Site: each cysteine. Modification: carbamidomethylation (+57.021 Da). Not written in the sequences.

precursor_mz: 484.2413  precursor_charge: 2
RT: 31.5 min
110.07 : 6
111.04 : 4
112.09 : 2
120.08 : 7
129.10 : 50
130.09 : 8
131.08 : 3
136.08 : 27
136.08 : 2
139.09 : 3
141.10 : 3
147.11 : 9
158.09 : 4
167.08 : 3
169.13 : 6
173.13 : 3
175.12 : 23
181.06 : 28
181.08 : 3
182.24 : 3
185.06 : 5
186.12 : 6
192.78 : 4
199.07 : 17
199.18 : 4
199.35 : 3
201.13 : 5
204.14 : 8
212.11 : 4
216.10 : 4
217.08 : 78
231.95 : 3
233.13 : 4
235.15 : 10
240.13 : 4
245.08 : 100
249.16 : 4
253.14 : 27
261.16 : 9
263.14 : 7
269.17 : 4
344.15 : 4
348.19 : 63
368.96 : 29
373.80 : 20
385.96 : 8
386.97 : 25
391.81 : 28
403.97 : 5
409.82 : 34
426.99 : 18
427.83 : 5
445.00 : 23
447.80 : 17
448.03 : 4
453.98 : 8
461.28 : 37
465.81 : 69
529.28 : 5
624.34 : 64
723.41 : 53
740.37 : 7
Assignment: N[Deamidated]EVYISGGK (0.99)
Modified residues: deamidation on N1
Formula: C42H66N10O16
Theoretical neutral mass: 966.4658 Da
Mass error: +2.3 ppm
Share of listed intensity explained: 52%
Backbone bonds with an ion: 7 of 8
Protein: Kelch-like protein 6 (KLHL6, Q8WZ60)
Taxon: Homo sapiens
Observed mass: 966.468 Da
Residues the ladder does not order: N1-E2
Peak labels: 147.11 [y1] | 204.14 [y2] | 261.16 [y3] | 348.19 [y4] | 461.28 [y5] | 624.34 [y6] | 723.41 [y7] | 245.08 [b2] | 344.15 [b3] | 129.10 [y1-H2O] | 130.09 [y1-NH3] | 186.12 [y2-H2O] | 217.08 [a2] | 173.13 [internal IS-CO] | 201.13 [internal IS] | 235.15 [internal VY-CO] | 263.14 [internal VY] | 136.08 [imm Y]

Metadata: The sample analysed here came from Homo sapiens. The proteins had been digested by trypsin. Precursors were fragmented using HCD.